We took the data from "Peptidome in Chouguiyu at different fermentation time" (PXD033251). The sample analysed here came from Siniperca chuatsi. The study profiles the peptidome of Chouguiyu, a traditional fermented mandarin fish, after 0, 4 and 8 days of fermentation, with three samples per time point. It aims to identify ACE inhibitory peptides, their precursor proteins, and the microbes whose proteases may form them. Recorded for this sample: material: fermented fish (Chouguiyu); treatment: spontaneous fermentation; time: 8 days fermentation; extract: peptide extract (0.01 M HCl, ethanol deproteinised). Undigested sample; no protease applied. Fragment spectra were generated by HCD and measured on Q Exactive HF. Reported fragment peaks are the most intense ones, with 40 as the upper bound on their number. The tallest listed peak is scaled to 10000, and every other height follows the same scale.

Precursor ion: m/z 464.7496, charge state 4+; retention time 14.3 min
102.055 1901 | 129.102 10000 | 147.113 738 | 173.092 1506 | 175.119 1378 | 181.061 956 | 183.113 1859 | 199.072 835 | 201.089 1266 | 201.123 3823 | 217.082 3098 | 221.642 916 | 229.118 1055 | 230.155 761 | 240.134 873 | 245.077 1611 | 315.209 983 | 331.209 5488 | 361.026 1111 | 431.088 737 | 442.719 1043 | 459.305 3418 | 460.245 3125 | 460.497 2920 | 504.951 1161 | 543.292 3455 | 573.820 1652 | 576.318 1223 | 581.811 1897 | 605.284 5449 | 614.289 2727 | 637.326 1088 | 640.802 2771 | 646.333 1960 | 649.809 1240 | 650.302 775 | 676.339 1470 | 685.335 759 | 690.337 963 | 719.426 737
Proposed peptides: {"EVDAEQRRGADAVKGVR": "99%"}
PTMs: none
Molecular formula: C75H130N28O27
Explained intensity: 59%
Order not fixed by the main ion series: A4-D11, G15-V16
Assignments: y1 +R (175.119), y3 +GV (331.209), y4 +K (459.305), y4++ (230.155), y6++ +AV (315.209), y14+++ (504.951), y15+++ +D (543.292), y16+++ +V (576.318), b2 +EV (229.118), b11++ (614.289), b12++ +A (649.809), y4-NH3++ (221.642), b11-H2O++ (605.284), b12-H2O++ (640.802), b13-H2O++ (690.337), a1 (102.055), a2 (201.123), p-H2O++++ (460.245), p-NH3++++ (460.497), internal-AE-CO (173.092), internal-AE (201.089)